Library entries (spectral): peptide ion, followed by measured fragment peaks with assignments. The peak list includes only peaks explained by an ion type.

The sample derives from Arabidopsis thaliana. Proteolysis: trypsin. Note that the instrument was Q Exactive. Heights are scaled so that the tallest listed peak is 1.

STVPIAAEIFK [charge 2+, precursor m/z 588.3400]
385.211 0.067 b4
407.259 0.063 y3
444.760 0.490 y8^2+
482.263 0.228 int PIAAE
536.312 0.048 y4
595.344 0.152 int PIAAEI
607.348 0.089 y5
678.383 0.493 y6
791.471 0.250 y7
888.523 1.000 y8
987.587 0.058 y9
How sure: confident